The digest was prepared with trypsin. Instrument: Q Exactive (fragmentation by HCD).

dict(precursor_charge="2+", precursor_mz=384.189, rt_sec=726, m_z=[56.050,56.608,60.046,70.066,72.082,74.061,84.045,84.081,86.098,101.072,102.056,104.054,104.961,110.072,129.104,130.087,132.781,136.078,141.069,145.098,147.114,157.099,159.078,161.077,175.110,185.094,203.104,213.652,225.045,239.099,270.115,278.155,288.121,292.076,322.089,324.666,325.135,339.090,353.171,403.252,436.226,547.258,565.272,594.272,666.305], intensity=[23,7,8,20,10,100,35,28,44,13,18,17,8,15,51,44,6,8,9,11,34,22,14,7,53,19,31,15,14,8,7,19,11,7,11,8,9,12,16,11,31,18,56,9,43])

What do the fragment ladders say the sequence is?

The 2+ precursor at m/z 384.189 corresponds to a neutral mass of 766.363 Da.

y series | from C-terminus | start H2O + H+ (19.018):
y1 147.114: +128.096 = K
y2 278.155: +131.041 = M
y4 436.226: +158.071 = a gap that may be A + S, or G + T (this step gives no order)
y5 565.272: +129.046 = E
Remaining mass between the last y ion and MH+: 202.10 = possibly T + T

From these steps alone: [202.10 Da]E[158.071 Da]MK.

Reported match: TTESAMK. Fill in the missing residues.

The gap of 202.10 is TT, calculated 202.095.
The gap of 158.071 is SA, calculated 158.069.
Whole peptide: calculated 766.353 Da, measured 766.363.

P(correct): 98%
Peak labels:
m/z 74.061: a1
m/z 565.272: y5
m/z 175.110: a2
m/z 129.104: y1-H2O
m/z 130.087: y1-NH3
m/z 84.045: immonium E-H2O
m/z 147.114: y1
m/z 203.104: b2
m/z 436.226: y4
m/z 84.081: immonium K-NH3
m/z 278.155: y2
m/z 185.094: b2-H2O
m/z 547.258: y5-H2O
m/z 102.056: immonium E
m/z 104.054: immonium M
m/z 159.078: internal-SA
m/z 288.121: internal-ESA
m/z 141.069: internal-SA-H2O
m/z 60.046: immonium S